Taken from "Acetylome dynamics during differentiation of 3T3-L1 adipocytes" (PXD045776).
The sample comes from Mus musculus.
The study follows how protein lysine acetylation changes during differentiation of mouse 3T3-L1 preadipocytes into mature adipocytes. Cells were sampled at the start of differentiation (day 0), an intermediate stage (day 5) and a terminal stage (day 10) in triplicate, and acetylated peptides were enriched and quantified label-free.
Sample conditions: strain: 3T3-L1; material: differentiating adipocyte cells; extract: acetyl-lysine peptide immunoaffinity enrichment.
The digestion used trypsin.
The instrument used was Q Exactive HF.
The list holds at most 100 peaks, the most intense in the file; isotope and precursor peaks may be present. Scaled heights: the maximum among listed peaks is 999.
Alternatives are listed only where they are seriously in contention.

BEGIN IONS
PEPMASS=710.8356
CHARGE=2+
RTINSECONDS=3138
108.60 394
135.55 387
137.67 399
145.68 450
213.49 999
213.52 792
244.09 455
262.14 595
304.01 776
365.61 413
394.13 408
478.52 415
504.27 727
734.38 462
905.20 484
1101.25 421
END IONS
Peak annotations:
- b2, 244.09
- y2, 262.14
- y4, 504.27
- y6, 734.38
Candidate: DQGDK[Acetyl]TMVLEDK
Estimated confidence: 90%
Elemental formula: C58H97N15O24S
Error: +1.0 ppm
Cleavages seen: 4 of 11
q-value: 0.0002
Source protein: Histone-lysine N-methyltransferase 2C (Kmt2c, Q8BRH4)
Location: 2792-2803
Measured neutral mass: 1419.657 Da
Order not fixed by the main ion series: D1-Q2, G3-T6, M7-V8, L9-E10, D11-K12